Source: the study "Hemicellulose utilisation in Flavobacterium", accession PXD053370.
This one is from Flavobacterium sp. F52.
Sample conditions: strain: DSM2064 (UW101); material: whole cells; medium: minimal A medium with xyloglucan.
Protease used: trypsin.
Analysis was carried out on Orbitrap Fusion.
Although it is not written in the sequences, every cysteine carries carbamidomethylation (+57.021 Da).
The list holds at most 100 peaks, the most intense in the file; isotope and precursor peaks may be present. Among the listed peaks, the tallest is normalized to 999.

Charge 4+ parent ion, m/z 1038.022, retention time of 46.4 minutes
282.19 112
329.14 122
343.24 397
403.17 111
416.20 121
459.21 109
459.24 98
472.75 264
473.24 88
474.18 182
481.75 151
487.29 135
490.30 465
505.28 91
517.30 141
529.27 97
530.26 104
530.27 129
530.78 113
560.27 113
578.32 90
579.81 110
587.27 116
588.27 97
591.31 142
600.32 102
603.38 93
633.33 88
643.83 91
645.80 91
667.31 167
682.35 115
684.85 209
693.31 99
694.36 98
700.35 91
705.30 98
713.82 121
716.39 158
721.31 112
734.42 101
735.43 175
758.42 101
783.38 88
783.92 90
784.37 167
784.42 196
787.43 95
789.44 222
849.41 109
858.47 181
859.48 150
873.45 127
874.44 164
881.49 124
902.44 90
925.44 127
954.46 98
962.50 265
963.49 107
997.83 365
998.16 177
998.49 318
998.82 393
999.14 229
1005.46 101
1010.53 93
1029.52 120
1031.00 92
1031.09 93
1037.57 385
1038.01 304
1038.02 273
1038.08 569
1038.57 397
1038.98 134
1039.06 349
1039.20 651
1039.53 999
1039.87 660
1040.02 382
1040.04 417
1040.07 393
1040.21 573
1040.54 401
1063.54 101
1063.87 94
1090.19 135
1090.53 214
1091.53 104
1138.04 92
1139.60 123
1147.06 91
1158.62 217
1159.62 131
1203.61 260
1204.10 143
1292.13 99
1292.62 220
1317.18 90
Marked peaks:
343.24 y3 +PVK
490.30 y4 +F
603.38 y5 +I
734.42 y6 +M
881.49 y7 +F
1010.53 y8 +E
783.92 y13++
997.83 y27+++
849.41 b9
962.50 b10 +L
1158.62 b12 +PV
1292.13 b26++
1138.04 y21-NH3++
1038.02 prec++++
474.18 internal PMMN
587.27 internal PMMNI
700.35 internal PMMNII
998.16 y27+++ iso1
998.49 y27+++ iso2
998.82 y27+++ iso3
1159.62 b12 iso1
1292.62 b26++ iso1
Proposed peptides:
1) YVGGVSANTLPVPMMNIINGGSHSDAPIAFQEFMIFPVK (90%)
Modified residues: none
Intensity explained: 23%
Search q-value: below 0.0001
From protein: Enolase (eno, A0A1G5J9T9)
Location: 132-170